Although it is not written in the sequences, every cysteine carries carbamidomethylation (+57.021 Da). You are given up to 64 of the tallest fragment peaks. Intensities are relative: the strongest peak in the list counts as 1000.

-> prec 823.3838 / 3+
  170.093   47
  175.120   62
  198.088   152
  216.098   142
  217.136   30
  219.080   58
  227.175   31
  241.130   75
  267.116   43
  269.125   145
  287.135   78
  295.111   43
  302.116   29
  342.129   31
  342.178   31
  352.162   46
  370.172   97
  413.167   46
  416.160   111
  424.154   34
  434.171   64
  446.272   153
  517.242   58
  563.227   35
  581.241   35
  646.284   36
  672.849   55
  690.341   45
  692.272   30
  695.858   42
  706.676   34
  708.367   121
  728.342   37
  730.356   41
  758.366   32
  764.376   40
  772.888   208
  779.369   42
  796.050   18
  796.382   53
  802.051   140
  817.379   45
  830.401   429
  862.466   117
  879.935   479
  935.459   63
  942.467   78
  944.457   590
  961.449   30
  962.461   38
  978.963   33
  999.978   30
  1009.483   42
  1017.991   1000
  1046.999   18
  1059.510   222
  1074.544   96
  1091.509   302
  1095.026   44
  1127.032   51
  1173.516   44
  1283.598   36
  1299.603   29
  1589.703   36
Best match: GGTAM[Oxidation]FEVDEANRPDTSLDTLGR (high)
Chemical formula: C101H162N30O40S
Calculated monoisotopic mass: 2467.1285 Da
Share of listed intensity explained: 83%
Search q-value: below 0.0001
From protein: Acetyl-CoA acetyltransferase (H16_A1713, Q0K0C1)
Neutral mass: 2467.130 Da
Stretches of unproven order: G1-T3, N12-R13, P14-D15, T16-D19, T20-G22
Fragment assignments:
175.12	y1
198.09	b3-18
216.10	b3
219.08	internal AM[Oxidation]
267.12	internal M[Oxidation]F-28
269.13	b4-18
287.14	b4
295.11	internal M[Oxidation]F
370.17	b5-64
416.16	b5-18
424.15	internal M[Oxidation]FE
434.17	b5
446.27	y4
517.24	b6-64
563.23	b6-18
581.24	b6
646.28	b7-64
672.85	y12^2
692.27	b7-18
708.37	y13^2
764.38	y14-17^2
772.89	y14^2
802.05	parent-64^3
817.38	parent-18^3
830.40	y15^2
862.47	y8
879.94	y16^2
935.46	y17-18^2
944.46	y17^2
1009.48	y18-17^2
1017.99	y18^2
1059.51	y19-64^2
1074.54	y10
1091.51	y19^2
1095.03	y20-64^2
1127.03	y20^2

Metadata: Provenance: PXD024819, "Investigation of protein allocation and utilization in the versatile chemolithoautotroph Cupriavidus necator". The sample derives from Cupriavidus necator H16. Experimental condition: strain: H16 (DSM 428); genome: GCA_000009285.2; material: whole cells; setting: chemostat steady state; medium: minimal medium, ammonium limitation (fructose carbon source); dilution rate: 0.25 per hour. The protease used was trypsin. Instrument = Q Exactive HF; fragmentation = HCD.